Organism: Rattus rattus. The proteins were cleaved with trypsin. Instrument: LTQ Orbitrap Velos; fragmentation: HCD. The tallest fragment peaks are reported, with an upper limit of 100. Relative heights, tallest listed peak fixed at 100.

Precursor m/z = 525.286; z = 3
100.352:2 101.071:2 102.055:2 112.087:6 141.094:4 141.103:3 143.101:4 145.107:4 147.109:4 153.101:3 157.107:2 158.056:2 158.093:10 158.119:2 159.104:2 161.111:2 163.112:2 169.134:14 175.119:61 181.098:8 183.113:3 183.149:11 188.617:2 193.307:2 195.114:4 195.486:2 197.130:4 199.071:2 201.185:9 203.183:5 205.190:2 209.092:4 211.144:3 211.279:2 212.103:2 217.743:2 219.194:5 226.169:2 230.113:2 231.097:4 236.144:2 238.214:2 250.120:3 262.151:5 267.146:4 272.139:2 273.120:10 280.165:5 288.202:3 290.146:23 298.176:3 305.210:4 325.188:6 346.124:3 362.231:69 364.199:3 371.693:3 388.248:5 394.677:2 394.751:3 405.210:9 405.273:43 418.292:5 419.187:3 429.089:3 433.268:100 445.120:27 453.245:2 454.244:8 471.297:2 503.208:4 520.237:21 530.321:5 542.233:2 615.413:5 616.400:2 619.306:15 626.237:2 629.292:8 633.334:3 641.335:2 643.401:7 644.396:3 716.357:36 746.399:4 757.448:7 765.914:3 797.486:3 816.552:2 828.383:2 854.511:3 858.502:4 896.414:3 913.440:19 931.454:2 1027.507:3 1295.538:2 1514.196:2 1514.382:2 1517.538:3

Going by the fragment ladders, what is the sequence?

Precursor neutral mass is 1572.836 Da (m/z 525.286, charge state 3+).

y ions: C-terminus first, starting mass water plus a proton (19.018):
y1 175.119: +156.101 = R
y2 290.146: +115.027 = D
y3 419.187: +129.041 = E
y4 520.237: +101.050 = T
y5 619.306: +99.069 = V
y6 716.357: +97.051 = P
y8 931.454: +215.097 = perhaps N + T, or Q + S (order unknown)
The whole peptide (MH+) lies 642.39 above the last y ion, matching a gap, not read here

b ions: N-terminus first, starting mass one proton (1.007):
b1 362.231: +361.224 = G with the terminal +304.21
b2 433.268: +71.037 = A
b3 530.321: +97.053 = P
b4 643.401: +113.080 = L/I
b5 757.448: +114.047 = N
b6 858.502: +101.054 = T

[+304.2054]-GAPLNTPVTEDR, calculated mass 1572.841 Da, is the peptide that was matched. The mass differences alone cannot distinguish L from I.

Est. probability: 0.99
Labelled peaks:
102.055: immonium E
112.087: immonium R-NH3
157.107: y1-H2O
158.093: y1-NH3
169.134: int(PV-CO)
175.119: y1
183.149: int(PL-CO)
197.130: int(PV)
211.144: int(PL)
231.097: int(TE)
272.139: y2-H2O
273.120: y2-NH3
280.165: int(TPV-H2O)
290.146: y2
298.176: int(TPV)
305.210: cleaved tag
325.188: int(PLN)
346.124: int(TED)
362.231: b1
405.273: a2
419.187: y3
433.268: b2
503.208: y4-NH3
520.237: y4
530.321: b3
615.413: a4
619.306: y5
643.401: b4
644.396: b4 13C
716.357: y6
757.448: b5
858.502: b6
913.440: y8-H2O
931.454: y8
1027.507: y9-NH3